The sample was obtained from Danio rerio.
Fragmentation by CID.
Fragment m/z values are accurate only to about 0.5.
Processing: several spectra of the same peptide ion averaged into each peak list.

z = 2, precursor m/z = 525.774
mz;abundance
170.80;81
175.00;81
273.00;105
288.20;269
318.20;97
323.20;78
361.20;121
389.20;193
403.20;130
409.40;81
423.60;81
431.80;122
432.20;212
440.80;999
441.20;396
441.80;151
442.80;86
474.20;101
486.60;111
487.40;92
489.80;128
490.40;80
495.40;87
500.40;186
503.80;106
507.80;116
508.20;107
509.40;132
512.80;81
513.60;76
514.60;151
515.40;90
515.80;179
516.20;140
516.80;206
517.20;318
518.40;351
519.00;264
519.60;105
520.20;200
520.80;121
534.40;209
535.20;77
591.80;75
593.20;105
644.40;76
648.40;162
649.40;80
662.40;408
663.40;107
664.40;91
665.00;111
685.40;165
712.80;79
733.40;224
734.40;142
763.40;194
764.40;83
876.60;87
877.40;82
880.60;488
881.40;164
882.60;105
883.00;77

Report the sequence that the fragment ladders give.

Precursor (2+) at m/z 525.774: neutral mass 1049.533 Da.

y series | from C-terminus | start H2O + H+ (19.018):
y1 175.00: +155.98 = R
y2 288.20: +113.20 = L/I
y3 403.20: +115.00 = D
y4 534.40: +131.20 = M
y5 662.40: +128.00 = K/Q
y6 733.40: +71.00 = A
y7 880.60: +147.20 = F
MH+ exceeds the last y ion by 169.94, corresponding to possibly A + V, or G + L/I

b series, N-terminal residue first, counted from a proton (1.007):
b 318.20: +317.19 = possibly M + W
b 389.20: +71.00 = A
b 648.40: +259.20 = possibly C + R, or K/Q + M
b 763.40: +115.00 = D
b 876.60: +113.20 = L/I
Final b -> MH+ less water: 155.93 = R

These singly charged ions give only part of the sequence: [gap 169.94]FA(K/Q)MDLR. Read L as L or I.

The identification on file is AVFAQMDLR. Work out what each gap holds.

The gap of 169.94 is AV, calculated 170.106.
Peptide mass: 1049.533 Da (calculated).

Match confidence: firm
Fragment annotation:
440.80 → y7^2+
880.60 → y7
662.40 → y5
288.20 → y2
733.40 → y6
534.40 → y4
516.80 → prec-H2O^2+
763.40 → b7
389.20 → b4
881.40 → y7 13C
648.40 → b6
403.20 → y3
663.40 → y5 13C
318.20 → b3
876.60 → b8
764.40 → b7 13C
175.00 → y1
490.40 → y8^2+
649.40 → b6 13C
644.40 → y5-H2O